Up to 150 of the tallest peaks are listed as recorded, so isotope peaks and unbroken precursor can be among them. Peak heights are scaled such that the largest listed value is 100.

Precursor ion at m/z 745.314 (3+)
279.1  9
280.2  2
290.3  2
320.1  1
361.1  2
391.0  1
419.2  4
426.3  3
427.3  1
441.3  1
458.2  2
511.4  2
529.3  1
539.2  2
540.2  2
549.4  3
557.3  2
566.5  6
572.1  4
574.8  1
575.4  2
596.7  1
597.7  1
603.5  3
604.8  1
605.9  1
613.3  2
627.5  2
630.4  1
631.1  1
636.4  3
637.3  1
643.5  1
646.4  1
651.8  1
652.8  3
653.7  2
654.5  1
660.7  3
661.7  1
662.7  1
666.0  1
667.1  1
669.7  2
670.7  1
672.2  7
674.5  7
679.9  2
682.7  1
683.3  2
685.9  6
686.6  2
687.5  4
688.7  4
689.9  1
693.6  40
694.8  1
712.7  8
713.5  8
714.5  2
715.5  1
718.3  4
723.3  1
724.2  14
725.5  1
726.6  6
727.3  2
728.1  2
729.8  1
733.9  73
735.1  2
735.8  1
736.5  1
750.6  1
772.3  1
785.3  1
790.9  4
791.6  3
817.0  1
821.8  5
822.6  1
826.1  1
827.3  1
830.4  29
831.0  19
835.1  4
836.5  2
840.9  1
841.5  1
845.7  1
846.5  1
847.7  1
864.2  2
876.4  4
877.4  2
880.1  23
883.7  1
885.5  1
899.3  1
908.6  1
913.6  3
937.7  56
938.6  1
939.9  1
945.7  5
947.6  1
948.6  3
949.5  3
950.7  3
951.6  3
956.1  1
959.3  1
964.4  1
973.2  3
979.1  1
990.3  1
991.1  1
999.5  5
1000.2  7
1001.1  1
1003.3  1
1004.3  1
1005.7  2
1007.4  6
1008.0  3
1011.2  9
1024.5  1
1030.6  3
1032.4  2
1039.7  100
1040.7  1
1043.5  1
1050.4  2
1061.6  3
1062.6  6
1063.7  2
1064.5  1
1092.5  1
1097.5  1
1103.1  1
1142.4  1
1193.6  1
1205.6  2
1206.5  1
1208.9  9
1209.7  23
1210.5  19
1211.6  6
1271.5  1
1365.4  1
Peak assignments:
419.2,y3 +EDR
713.5,y5 +FF
876.4,y6 +Y
636.4,y9(2+) +EHE
685.9,y10(2+) +V
830.4,y12(2+) +C[+57.0215]E
880.1,y13(2+) +V
937.7,y14(2+) +D
1011.2,y15(2+) +M[+15.9949]
1039.7,y16(2+) +G
693.6,y16(3+)
575.4,b6
679.9,b12(2+)
835.1,b14(2+) +YF
973.2,b16(2+) +FE
714.5,y5 13C
877.4,y6 13C
Peptide: GVGM[+15.9949]DVC[+57.0215]EVEHEYFFEDR
ID confidence: 99%
Modified residues: oxidation on M4 and carbamidomethylation on C7
Chemical formula: C96H136N24O34S2
Calculated mass: 2232.9092 Da
Source protein: D-lactate dehydrogenase (ldhA, A0A136WBX3)
Location: 251-268
Taxon: Anaerotignum neopropionicum
Measured neutral mass: 2232.920 Da

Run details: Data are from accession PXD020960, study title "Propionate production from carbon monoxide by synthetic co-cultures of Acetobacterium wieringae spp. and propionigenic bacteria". Species in the dataset: Acetobacterium wieringae and Anaerotignum neopropionicum DSM 3847. Recorded for this sample: strain: Acetobacterium wieringae strain JM + Anaerotignum neopropionicum DSM 3847; material: cell pellet; treatment: carbon monoxide with 20 mM acetate; medium: basal medium with 1 mM formate, 0.1 g/L yeast extract, 20 mM acetate, CO/N2/CO2 (50:30:20) headspace; time: day 15; extract: SDS lysate, in-gel trypsin digest; fraction: gel slice 1. The enzyme used for digestion was trypsin. Note that the data were acquired on LTQ Orbitrap with CID fragmentation. Fragments were measured at unit resolution, so match them within 0.5 m/z.